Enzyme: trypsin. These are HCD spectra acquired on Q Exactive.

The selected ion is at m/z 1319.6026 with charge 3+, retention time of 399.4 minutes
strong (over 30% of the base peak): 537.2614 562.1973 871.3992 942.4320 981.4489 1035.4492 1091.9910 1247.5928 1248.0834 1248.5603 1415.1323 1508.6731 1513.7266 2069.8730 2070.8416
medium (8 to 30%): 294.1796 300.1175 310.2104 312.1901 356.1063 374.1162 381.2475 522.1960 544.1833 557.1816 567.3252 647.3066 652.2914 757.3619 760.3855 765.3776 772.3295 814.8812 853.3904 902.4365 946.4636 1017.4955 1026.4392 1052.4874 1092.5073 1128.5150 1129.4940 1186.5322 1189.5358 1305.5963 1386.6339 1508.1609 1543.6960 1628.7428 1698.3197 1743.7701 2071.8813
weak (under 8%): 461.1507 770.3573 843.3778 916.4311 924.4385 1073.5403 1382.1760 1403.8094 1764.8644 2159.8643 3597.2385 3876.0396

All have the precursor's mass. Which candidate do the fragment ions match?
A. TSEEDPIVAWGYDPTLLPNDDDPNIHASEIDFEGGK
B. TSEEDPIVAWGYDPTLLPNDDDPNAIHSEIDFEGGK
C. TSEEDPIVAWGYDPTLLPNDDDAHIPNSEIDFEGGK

A; TSEEDPIVAWGYDPTLLPNDDDPNIHASEIDFEGGK. Tally of matched b and y ions: 25 for A, 23 for B and 23 for C.

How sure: confident
Identified fragments:
m/z 537.2614: y5
m/z 652.2914: y6 +D
m/z 765.3776: y7 +I
m/z 981.4489: y9 +SE
m/z 1052.4874: y10 +A
m/z 1189.5358: y11 +H
m/z 1513.7266: y14 +PNI
m/z 757.3619: y14(2+)
m/z 1628.7428: y15 +D
m/z 814.8812: y15(2+)
m/z 1743.7701: y16 +D
m/z 2069.8730: y19 +PND
m/z 1035.4492: y19(2+)
m/z 1091.9910: y20(2+) +L
m/z 1247.5928: y23(2+) +PTL
m/z 1386.6339: y25(2+) +YD
m/z 1415.1323: y26(2+) +G
m/z 1508.1609: y27(2+) +W
m/z 1543.6960: y28(2+) +A
m/z 1698.3197: y31(2+) +PIV
m/z 562.1973: b5
m/z 772.3295: b7 +PI
m/z 871.3992: b8 +V
m/z 942.4320: b9 +A
m/z 1128.5150: b10 +W
m/z 1026.4392: y19-H2O(2+)
m/z 300.1175: b3-H2O
m/z 544.1833: b5-H2O
m/z 853.3904: b8-H2O
m/z 924.4385: b9-H2O
m/z 294.1796: internal PTL-H2O
m/z 310.2104: internal PIV
m/z 312.1901: internal PTL
m/z 356.1063: internal EED-H2O
m/z 374.1162: internal EED
m/z 381.2475: internal PIVA
m/z 461.1507: internal SEED
m/z 522.1960: internal WGYD
m/z 557.1816: internal PNDDD
m/z 567.3252: internal PIVAW
m/z 1508.6731: y27(2+) M+1